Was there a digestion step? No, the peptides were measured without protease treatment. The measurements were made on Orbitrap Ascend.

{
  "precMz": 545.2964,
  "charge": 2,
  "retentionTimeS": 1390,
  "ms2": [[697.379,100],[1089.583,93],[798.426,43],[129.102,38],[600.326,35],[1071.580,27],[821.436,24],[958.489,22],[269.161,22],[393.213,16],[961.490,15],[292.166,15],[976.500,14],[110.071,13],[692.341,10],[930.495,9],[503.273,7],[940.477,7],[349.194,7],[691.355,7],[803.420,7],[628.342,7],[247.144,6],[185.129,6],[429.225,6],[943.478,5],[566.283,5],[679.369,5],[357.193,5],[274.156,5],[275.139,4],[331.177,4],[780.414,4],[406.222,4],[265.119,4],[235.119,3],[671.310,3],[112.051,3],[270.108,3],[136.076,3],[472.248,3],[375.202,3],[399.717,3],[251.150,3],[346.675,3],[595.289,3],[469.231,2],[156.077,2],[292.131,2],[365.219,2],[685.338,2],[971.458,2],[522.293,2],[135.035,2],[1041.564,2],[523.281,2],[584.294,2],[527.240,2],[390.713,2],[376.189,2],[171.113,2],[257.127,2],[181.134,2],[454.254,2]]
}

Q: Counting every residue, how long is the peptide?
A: Peptide length = 9 residues.

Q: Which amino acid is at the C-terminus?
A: L/I, that is, leucine or isoleucine.

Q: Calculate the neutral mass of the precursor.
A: 1088.578 Da. Working: subtract the proton mass 1.00728 from the m/z, then multiply by 2.

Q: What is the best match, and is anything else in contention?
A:
* KYTPPPHHI: confident, 99%

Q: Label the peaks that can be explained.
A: 697.379: y6, 1089.583: precursor, 798.426: y7, 600.326: y5, 821.436: b7, 958.489: b8, 269.161: y2, 393.213: b3, 961.490: y8, 292.166: b2, 110.071: immonium H, 930.495: a8, 503.273: y4, 940.477: b8-H2O, 349.194: y6^2+, 803.420: b7-H2O, 429.225: internal PPPH, 943.478: y8-H2O, 566.283: internal PPPHH, 274.156: b2-H2O, 275.139: b2-NH3, 780.414: y7-H2O, 406.222: y3, 265.119: internal YT, 235.119: internal PH, 136.076: immonium Y, 375.202: b3-H2O, 399.717: y7^2+, 251.150: y2-H2O, 469.231: internal PPHH, 365.219: a3, 390.713: y7-H2O^2+, 376.189: b3-NH3

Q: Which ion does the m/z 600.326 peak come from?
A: Peak m/z 600.326 -> y5: the last 5 residues (PPHHI), charge 1+.

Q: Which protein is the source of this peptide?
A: NADH dehydrogenase [ubiquinone] iron-sulfur protein 5 (NDUFS5, O43920), residues 91 to 99.